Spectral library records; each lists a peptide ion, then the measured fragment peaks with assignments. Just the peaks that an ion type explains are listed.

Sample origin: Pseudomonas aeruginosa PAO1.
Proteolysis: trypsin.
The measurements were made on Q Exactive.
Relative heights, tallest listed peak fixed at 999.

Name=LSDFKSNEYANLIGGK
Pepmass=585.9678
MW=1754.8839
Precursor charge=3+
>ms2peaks
173.1279 [394] a2
183.1120 [116] b2-H2O
199.1799 [228] int LI-CO
201.1232 [383] b2
227.1760 [153] int LI
228.1340 [107] int NL
235.1057 [126] int YA
261.1544 [999] y3
276.1685 [137] int FK
316.1489 [113] b3
374.2391 [201] y4
578.2769 [133] b10++
601.3691 [172] y6
672.3962 [526] y7
835.4754 [231] y8
1165.5754 [494] y11
//
Confidence in the match: 99%

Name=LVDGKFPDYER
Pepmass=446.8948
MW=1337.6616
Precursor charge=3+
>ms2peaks
158.0916 [29] y1-NH3
175.1187 [272] y1
185.1643 [656] a2
186.1234 [192] int GK
213.0862 [25] int PD
213.1589 [118] b2
301.1488 [131] int DGK
333.1897 [33] int GKF
450.2002 [35] y3-NH3
467.2232 [366] y3
582.2496 [95] y4
679.3016 [999] y5
826.3709 [483] y6
//
Confidence in the match: 99%

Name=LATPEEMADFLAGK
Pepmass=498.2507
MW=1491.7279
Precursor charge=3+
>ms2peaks
157.1327 [129] a2
185.1287 [222] b2
199.1071 [502] int TP
204.1339 [653] y2
227.1021 [312] int PE
275.1715 [999] y3
356.1441 [713] int PEE
361.1987 [161] y7++
388.2520 [226] y4
535.3212 [244] y5
623.3011 [261] b6-H2O
650.3480 [283] y6
721.3764 [230] y7
//
Confidence in the match: 99%

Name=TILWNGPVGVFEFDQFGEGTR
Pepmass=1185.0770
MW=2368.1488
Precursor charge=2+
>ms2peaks
159.0913 [154] immonium W
187.1437 [410] a2
215.1386 [646] b2
328.2222 [402] b3
333.1880 [127] y3
794.3762 [502] y7
909.3971 [195] y8
1056.4672 [382] y9
1332.5802 [999] y11
1488.6539 [866] y13
1684.7819 [539] y15
1741.8014 [544] y16
1742.8186 [644] y16 iso1
1855.8440 [444] y17
//
Confidence in the match: 99%